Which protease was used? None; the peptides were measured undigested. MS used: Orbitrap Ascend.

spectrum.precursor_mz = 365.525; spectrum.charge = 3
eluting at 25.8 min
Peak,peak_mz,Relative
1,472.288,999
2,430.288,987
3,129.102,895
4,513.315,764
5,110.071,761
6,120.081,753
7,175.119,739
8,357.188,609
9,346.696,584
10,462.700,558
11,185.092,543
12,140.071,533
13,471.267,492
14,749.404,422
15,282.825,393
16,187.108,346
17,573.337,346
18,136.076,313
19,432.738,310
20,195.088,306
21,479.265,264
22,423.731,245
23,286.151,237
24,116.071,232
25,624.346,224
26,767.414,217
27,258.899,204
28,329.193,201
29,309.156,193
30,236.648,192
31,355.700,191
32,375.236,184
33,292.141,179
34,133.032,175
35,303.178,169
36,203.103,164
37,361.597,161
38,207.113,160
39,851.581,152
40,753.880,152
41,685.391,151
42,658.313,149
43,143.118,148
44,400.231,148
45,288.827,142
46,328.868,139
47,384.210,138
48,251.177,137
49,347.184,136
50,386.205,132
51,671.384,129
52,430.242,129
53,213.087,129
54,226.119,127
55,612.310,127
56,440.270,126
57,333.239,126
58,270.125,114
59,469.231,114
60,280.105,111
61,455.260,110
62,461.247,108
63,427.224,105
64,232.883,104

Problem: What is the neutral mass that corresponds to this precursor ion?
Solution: That works out to 1093.553 Da: (m/z − 1.00728) × 3.

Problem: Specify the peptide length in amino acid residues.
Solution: The peptide is 10 residues long.

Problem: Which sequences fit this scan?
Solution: ETPGHTPSLR (secure, 99%)

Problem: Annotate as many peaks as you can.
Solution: imm. H (110.071); y1 (175.119); a2 (203.103); b2-H2O (213.087); y4++ (236.648); y8+++ (288.827); internal-PGH (292.141); y6-H2O++ (346.696); y6-NH3++ (347.184); y6++ (355.700); y3 (375.236); y7++ (384.210); y8-H2O++ (423.731); y8++ (432.738); y4-NH3 (455.260); y4 (472.288); y5 (573.337); y7-H2O (749.404); y7 (767.414)